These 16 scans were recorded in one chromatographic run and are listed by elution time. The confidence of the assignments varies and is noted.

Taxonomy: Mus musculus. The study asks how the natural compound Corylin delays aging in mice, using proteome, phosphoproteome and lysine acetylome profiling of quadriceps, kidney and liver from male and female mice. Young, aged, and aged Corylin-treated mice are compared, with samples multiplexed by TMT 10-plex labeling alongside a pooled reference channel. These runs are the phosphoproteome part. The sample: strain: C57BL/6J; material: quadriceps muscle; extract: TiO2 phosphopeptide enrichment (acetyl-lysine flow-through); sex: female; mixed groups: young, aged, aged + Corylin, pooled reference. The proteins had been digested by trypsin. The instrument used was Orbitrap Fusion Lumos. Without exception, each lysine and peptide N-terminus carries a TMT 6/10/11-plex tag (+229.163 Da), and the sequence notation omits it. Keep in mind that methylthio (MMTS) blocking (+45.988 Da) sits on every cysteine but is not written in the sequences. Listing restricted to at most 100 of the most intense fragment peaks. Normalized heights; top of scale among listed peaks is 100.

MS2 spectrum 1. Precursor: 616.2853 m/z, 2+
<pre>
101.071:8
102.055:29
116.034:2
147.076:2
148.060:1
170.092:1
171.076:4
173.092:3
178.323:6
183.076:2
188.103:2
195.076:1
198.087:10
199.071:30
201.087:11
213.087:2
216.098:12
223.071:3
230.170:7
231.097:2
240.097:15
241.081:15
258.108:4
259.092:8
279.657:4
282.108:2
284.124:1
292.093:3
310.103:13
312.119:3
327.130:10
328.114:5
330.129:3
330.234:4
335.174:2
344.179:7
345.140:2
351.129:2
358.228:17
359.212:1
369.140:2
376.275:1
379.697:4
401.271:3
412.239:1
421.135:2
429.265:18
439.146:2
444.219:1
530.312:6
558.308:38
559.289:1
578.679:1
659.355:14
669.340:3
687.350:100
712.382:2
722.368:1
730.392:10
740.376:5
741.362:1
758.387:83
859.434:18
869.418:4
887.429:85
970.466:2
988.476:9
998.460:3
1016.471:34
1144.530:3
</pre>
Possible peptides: unidentified

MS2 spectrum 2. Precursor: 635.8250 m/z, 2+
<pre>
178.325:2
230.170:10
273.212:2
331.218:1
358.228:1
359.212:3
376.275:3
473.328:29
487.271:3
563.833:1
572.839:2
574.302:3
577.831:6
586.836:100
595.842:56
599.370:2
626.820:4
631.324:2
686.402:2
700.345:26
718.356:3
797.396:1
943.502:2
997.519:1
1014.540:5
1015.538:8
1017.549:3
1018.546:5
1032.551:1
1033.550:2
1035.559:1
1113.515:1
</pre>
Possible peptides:
1. SQEGS(+79.97)PK | 75%
Labelled peaks: 230.170 (tag ion), 376.275 (y1), 473.328 (y2), 574.302 (b3), 586.836 (parent-H3PO4 2+), 599.370 (y4-H3PO4), 626.820 (parent-H2O 2+), 631.324 (b4), 700.345 (b5-H3PO4), 797.396 (b6-H3PO4)

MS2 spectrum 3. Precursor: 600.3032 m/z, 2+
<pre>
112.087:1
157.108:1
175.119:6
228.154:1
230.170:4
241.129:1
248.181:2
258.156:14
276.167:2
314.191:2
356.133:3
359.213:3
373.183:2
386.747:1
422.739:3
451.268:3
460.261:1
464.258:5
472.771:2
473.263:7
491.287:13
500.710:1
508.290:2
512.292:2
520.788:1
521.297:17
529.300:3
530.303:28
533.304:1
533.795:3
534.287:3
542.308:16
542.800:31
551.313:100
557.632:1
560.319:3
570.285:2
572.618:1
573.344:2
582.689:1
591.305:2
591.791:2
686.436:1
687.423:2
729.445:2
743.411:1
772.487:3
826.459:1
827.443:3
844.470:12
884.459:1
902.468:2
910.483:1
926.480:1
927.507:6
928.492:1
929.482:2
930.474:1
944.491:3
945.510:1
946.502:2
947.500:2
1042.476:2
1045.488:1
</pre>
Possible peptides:
1. ETIRDT(+79.97)R | 90%
Modifications: phosphorylation on T6
Matched intensity: 49%
Labelled peaks: 112.087 (R-NH3 immonium), 157.108 (y1-H2O), 175.119 (y1), 230.170 (tag ion), 258.156 (y2-H3PO4), 356.133 (y2), 359.213 (b1), 373.183 (y3-H3PO4), 422.739 (b5 2+), 460.261 (b2), 464.258 (b6-H3PO4 2+), 551.313 (parent-H3PO4 2+), 573.344 (b3), 591.791 (parent-NH3 2+), 729.445 (b4), 743.411 (y6-H3PO4), 826.459 (b5-H2O), 827.443 (b5-NH3), 844.470 (b5), 927.507 (b6-H3PO4)

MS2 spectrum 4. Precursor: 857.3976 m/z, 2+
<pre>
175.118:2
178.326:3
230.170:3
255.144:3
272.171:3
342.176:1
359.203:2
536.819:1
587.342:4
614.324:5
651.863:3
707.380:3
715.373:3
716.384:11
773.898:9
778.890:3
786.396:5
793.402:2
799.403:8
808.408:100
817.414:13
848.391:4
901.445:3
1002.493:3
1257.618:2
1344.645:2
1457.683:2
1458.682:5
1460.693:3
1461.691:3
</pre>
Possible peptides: no peptide assigned

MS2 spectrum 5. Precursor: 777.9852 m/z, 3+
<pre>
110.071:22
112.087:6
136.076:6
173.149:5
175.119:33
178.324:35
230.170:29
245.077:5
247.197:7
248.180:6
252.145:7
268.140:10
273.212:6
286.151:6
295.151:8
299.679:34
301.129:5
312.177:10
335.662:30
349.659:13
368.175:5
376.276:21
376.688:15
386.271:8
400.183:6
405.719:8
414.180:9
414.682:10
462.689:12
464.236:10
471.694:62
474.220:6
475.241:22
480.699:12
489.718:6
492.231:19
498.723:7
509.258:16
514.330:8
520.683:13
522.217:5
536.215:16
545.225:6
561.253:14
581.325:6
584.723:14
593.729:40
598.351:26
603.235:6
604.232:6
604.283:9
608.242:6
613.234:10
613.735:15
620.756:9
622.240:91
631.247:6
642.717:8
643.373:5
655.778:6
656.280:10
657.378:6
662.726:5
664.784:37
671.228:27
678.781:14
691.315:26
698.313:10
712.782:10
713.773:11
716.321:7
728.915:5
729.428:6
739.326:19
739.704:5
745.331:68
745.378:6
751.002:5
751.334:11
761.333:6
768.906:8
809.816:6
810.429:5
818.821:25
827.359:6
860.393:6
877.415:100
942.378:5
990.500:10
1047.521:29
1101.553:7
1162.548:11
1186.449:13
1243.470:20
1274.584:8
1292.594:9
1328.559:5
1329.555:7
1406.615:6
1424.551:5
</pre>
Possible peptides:
1. RPDPDS(+79.97)DEDEDYERER | 50%
Labelled peaks: 112.087 (R-NH3 immonium), 136.076 (Y immonium), 175.119 (y1), 230.170 (tag ion), 286.151 (y2-H2O), 299.679 (b3 2+), 368.175 (y5-NH3 2+), 376.688 (y5 2+), 386.271 (b1), 405.719 (b5 2+), 480.699 (b6-NH3 2+), 489.718 (y7-H2O 2+), 498.723 (y7 2+), 581.325 (b3-NH3), 598.351 (b3), 620.756 (y9 2+), 712.782 (y11-H3PO4 2+), 745.331 (parent-H3PO4 3+), 810.429 (b5), 818.821 (y13-H3PO4 2+), 1424.551 (y11-H3PO4)

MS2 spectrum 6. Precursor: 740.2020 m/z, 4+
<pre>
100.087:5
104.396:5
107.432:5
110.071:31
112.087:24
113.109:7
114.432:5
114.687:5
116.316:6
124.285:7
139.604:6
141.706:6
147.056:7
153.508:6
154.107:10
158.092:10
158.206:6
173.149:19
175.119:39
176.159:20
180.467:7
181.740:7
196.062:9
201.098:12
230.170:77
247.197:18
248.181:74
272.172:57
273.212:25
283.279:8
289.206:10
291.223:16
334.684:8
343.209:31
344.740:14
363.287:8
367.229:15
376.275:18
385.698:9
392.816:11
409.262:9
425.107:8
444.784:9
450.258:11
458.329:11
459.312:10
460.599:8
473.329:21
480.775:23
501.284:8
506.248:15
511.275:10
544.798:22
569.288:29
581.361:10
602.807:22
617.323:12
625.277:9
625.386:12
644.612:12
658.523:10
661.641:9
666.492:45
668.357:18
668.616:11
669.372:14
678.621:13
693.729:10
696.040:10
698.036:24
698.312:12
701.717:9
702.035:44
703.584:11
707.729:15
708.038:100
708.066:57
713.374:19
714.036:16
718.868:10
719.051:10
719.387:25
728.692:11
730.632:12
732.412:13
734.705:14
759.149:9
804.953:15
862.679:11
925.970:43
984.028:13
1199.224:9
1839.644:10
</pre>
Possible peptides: unidentified

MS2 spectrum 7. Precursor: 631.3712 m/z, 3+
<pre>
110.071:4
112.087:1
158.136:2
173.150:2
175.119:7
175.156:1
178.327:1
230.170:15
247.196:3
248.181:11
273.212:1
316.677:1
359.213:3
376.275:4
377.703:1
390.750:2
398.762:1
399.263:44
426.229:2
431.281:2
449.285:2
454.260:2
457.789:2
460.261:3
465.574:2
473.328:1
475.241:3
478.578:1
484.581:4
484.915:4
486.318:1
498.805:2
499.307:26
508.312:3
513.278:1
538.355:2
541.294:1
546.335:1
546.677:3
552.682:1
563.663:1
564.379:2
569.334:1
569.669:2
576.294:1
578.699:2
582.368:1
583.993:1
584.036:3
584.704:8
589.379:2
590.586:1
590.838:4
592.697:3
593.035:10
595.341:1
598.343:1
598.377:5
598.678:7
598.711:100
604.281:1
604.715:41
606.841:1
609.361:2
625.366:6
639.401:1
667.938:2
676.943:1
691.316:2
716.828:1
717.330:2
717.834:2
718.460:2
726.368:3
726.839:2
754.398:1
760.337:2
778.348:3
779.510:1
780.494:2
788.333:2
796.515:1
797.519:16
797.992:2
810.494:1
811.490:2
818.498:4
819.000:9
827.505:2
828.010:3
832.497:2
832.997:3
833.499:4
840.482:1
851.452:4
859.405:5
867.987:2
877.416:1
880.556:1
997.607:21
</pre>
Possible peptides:
1. ETPKT(+79.97)PPKAR | 45%
Labelled peaks: 112.087 (R-NH3 immonium), 175.119 (y1), 230.170 (tag ion), 359.213 (b1), 390.750 (y5-NH3 2+), 399.263 (y5 2+), 457.789 (b4 2+), 460.261 (b2), 499.307 (b5-H3PO4 2+), 598.711 (parent-H3PO4 3+), 625.366 (parent-H2O 3+), 667.938 (y8-H3PO4 2+), 718.460 (y9-H3PO4 2+), 780.494 (y5-NH3), 797.519 (y5), 880.556 (y6-H3PO4), 997.607 (b5-H3PO4)

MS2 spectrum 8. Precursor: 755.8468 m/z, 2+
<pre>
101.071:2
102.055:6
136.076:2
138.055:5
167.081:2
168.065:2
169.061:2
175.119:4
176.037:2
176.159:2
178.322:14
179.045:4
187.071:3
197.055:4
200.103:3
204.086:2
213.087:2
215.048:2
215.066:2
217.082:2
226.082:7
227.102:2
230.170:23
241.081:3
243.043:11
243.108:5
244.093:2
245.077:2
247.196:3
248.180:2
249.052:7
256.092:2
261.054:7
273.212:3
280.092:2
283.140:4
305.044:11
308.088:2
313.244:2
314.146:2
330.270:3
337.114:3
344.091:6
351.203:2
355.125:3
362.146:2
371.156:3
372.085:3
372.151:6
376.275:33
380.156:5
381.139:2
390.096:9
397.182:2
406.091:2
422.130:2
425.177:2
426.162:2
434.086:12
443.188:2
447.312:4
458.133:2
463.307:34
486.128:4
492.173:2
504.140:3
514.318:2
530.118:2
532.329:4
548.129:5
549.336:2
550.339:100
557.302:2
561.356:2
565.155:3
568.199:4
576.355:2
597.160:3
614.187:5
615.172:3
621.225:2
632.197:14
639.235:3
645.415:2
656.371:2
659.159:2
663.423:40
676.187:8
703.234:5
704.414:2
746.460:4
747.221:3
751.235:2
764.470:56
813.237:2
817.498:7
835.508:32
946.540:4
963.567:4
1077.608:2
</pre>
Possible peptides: not identified

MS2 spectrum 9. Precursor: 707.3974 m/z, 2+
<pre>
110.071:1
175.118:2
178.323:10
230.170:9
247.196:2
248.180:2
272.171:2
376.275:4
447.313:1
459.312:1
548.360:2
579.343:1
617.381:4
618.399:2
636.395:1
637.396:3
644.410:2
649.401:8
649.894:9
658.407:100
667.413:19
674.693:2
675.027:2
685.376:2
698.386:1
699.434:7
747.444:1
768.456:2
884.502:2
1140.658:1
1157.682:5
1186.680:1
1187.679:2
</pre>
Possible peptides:
1. VRVDS(+79.97)TAK | 65%
Labelled peaks: 230.170 (tag ion), 376.275 (y1), 447.313 (y2), 548.360 (y3), 617.381 (y4-H3PO4), 658.407 (parent-H3PO4 2+), 698.386 (parent-H2O 2+), 699.434 (b4), 768.456 (b5-H3PO4)

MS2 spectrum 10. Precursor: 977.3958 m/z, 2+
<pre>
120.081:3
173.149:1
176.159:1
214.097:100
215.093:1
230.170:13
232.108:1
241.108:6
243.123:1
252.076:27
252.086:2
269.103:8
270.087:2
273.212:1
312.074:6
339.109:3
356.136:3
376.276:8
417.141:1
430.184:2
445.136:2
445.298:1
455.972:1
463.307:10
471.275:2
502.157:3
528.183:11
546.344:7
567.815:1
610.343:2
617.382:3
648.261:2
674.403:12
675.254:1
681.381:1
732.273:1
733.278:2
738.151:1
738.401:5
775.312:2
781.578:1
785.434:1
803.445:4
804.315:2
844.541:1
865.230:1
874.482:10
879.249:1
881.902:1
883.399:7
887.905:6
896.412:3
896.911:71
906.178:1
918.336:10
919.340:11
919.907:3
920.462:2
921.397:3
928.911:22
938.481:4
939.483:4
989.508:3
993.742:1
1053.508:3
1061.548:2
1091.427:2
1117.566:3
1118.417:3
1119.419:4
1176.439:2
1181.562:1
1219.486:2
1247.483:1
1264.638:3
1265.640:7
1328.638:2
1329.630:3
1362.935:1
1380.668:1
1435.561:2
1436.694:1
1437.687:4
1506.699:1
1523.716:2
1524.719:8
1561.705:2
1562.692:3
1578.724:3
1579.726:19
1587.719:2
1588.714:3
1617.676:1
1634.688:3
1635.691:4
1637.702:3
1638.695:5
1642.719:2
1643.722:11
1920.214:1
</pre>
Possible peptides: unknown

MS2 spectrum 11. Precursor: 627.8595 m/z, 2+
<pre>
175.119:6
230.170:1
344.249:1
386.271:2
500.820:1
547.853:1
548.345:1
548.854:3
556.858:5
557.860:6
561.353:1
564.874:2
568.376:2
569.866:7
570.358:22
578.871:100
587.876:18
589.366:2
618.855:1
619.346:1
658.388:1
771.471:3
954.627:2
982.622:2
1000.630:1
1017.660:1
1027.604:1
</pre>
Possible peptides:
1. RLS(+79.97)TTVLR | 80%
Labelled peaks: 175.119 (y1), 230.170 (tag ion), 386.271 (b1), 568.376 (b3-H3PO4), 578.871 (parent-H3PO4 2+), 589.366 (y5), 618.855 (parent-H2O 2+), 619.346 (parent-NH3 2+), 658.388 (y6-H3PO4), 771.471 (y7-H3PO4), 982.622 (b7-H3PO4)

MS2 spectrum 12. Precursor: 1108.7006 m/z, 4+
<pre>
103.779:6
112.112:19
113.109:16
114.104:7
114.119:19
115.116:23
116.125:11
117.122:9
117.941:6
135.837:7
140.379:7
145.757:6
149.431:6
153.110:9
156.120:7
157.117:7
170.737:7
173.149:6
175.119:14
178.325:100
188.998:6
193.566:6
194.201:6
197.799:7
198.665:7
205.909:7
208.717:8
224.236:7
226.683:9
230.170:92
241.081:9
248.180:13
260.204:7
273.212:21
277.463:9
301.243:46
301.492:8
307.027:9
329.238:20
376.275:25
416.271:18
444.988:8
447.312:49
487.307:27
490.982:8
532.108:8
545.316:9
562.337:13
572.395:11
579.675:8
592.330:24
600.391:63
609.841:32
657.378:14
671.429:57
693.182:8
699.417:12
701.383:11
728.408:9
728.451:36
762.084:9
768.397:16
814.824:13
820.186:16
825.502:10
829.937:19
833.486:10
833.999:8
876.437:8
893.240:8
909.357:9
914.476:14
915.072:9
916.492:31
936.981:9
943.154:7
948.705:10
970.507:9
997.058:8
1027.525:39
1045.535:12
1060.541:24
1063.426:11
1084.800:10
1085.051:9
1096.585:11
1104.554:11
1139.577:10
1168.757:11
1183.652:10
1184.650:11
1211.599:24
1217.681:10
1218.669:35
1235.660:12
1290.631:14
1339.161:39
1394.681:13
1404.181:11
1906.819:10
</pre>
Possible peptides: unknown

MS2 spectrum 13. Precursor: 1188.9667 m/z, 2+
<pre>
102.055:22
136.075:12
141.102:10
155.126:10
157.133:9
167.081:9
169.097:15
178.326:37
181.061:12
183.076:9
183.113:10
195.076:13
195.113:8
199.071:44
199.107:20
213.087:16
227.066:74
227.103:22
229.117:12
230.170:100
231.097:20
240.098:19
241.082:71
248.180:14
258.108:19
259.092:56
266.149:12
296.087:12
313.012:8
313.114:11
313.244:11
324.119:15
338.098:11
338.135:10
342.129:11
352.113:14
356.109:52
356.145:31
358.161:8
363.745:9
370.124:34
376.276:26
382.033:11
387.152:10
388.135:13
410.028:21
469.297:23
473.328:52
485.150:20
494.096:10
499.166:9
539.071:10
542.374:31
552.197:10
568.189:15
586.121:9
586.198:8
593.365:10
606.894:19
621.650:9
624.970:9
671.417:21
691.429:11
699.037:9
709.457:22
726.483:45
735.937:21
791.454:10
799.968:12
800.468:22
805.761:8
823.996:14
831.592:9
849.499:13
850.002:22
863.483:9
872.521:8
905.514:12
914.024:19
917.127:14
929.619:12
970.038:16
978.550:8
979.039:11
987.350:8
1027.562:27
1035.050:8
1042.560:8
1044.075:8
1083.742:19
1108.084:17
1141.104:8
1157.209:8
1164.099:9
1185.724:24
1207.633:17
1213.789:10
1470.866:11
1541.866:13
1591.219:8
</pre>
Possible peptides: unknown

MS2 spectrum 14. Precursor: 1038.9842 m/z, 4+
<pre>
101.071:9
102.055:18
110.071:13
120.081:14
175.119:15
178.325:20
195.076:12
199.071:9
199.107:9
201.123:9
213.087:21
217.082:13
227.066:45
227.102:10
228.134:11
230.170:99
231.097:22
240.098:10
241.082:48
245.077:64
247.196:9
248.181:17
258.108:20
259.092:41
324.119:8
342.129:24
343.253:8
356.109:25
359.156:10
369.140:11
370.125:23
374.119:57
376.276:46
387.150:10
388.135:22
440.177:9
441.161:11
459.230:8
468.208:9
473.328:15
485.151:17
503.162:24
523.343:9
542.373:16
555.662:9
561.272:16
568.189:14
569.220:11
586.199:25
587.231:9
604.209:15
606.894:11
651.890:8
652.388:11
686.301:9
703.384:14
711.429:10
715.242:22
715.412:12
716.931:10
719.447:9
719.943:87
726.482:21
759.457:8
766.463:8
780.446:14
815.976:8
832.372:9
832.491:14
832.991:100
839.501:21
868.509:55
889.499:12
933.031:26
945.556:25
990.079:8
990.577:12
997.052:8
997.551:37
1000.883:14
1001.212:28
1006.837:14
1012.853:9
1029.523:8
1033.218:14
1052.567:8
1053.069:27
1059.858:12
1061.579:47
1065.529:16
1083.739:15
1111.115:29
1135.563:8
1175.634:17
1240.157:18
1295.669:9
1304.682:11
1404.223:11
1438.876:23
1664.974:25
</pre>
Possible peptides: not identified

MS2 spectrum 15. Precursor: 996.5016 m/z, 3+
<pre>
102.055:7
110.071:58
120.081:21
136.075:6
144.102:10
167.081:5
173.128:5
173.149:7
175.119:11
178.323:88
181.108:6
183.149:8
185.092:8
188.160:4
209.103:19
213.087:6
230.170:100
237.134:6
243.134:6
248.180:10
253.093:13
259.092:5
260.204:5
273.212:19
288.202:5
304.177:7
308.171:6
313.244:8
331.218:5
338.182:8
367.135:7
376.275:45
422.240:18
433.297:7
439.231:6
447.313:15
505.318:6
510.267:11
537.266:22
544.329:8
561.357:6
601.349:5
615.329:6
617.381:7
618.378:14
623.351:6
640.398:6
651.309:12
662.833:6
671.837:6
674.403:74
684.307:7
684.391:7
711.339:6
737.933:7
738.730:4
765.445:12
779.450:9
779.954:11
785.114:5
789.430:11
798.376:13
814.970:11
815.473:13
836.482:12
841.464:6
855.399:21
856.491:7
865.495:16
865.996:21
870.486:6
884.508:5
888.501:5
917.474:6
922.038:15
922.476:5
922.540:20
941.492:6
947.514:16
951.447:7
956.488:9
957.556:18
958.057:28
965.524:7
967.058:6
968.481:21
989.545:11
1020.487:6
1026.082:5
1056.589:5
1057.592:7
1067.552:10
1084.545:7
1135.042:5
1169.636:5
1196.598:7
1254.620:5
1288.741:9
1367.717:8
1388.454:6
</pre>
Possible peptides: unidentified

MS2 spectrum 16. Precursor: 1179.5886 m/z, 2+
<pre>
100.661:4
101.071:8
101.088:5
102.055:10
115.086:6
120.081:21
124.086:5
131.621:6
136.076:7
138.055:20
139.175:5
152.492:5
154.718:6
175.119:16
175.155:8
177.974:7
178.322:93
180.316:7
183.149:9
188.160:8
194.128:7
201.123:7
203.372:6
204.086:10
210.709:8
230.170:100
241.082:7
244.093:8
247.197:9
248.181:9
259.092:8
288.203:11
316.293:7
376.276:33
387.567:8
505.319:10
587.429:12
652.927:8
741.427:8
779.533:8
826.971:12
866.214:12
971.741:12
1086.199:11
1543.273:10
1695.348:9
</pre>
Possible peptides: no reliable match